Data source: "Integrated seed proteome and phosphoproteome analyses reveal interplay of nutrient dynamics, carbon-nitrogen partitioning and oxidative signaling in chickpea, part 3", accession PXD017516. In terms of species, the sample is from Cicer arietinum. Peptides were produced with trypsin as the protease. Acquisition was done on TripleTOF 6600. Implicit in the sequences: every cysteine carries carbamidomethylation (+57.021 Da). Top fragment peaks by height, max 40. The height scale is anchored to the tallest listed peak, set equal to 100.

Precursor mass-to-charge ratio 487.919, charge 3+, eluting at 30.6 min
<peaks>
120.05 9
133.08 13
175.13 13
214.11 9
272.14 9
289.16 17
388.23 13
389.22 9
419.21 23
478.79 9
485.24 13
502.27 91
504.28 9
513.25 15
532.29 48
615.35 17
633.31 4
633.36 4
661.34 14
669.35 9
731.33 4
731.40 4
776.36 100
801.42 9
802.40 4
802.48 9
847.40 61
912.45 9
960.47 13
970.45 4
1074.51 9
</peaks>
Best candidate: RDFLEDALNVNR (confidence 99%)
Formula: C62H100N20O21 | Calculated monoisotopic mass: 1460.7372 Da | Matched intensity: 78% | Order not fixed by the main ion series: R1-D2, N11-R12
Ions assigned: 272.14 (b2+), 289.16 (y2+), 388.23 (y3+), 419.21 (b3+), 485.24 (y4-NH3+), 502.27 (y4+), 532.29 (b4+), 615.35 (y5+), 661.34 (b5+), 776.36 (b6+), 801.42 (y7+), 847.40 (b7+), 912.45 (y8-H2O+), 960.47 (b8+), 1074.51 (b9+)